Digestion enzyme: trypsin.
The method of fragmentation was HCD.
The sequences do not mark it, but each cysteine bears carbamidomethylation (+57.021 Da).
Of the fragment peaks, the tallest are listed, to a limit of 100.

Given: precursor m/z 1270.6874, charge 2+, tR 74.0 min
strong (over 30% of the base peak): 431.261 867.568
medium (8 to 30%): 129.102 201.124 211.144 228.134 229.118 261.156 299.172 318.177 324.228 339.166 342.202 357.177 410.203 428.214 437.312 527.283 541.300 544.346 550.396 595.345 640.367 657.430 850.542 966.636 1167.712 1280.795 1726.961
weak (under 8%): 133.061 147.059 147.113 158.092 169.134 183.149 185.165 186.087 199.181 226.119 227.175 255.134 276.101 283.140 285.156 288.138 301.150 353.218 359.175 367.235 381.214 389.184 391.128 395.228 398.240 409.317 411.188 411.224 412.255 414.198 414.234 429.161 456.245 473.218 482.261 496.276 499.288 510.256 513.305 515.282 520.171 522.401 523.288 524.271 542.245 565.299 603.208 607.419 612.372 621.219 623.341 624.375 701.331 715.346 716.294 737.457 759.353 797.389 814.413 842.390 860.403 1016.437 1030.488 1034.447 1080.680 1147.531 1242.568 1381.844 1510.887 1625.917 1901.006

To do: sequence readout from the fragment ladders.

Precursor m/z = 1270.6874, charge = 2+, neutral mass = 2539.360 Da.

y ladder, starting at 19.018 for water plus a proton, read from the C-terminus:
y1 147.113: +128.095 = K
y2 261.156: +114.043 = N
y3 318.177: +57.021 = G
y4 431.261: +113.084 = L/I
y5 544.346: +113.085 = L/I
y6 657.430: +113.084 = L/I
y8 867.568: +210.138 = a gap (could be L/I + P, in either order)
y9 966.636: +99.068 = V
y10 1080.680: +114.044 = N
y11 1167.712: +87.032 = S
y12 1280.795: +113.083 = L/I
y13 1381.844: +101.049 = T
y14 1510.887: +129.043 = E
y15 1625.917: +115.030 = D
y16 1726.961: +101.044 = T
Gap from the last y ion to MH+: 813.41 = residues not identified by this step

Stepping through the b ions from the N-terminus, beginning from a proton (1.007):
b(n) 814.413: +813.406 = residues not identified by this step
b(n) 1030.488: +216.075 = a gap (could be D + T, or E + S, in either order)

Sequence with mass gaps: [813.406 Da]TDETLSNV[210.138 Da]LLLGNK. Any L could be I.

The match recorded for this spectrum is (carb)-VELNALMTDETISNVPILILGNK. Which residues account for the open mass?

(carb)-VELNALM weighs 813.405, for the gap of 813.406.
PI weighs 210.137, for the gap of 210.138.
Calculated mass 2539.357 Da; observed 2539.360 Da.

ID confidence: 0.98
Assignments:
147.11 → y(1)
261.16 → y(2)
318.18 → y(3)
431.26 → y(4)
544.35 → y(5)
657.43 → y(6)
867.57 → y(8)
966.64 → y(9)
1080.68 → y(10)
1167.71 → y(11)
1280.80 → y(12)
1381.84 → y(13)
1510.89 → y(14)
1625.92 → y(15)
1726.96 → y(16)
814.41 → b(7)
1030.49 → b(9)
129.10 → y(1)-H2O
301.15 → y(3)-NH3
414.23 → y(4)-NH3
850.54 → y(8)-NH3
797.39 → b(7)-NH3
1242.57 → b(11)-H2O
158.09 → int(NA-CO)
183.15 → int(PI-CO)
186.09 → int(NA)
199.18 → int(IL-CO)
201.12 → int(IS)
211.14 → int(PI)
227.18 → int(IL)
228.13 → int(LN)
285.16 → int(LGN)
299.17 → int(LNA)
324.23 → int(PIL)
339.17 → int(ELN-H2O)
357.18 → int(ELN)
398.24 → int(ILGN)
412.26 → int(LNAL)
428.21 → int(ELNA)
437.31 → int(PILI)
550.40 → int(PILIL)
607.42 → int(PILILG)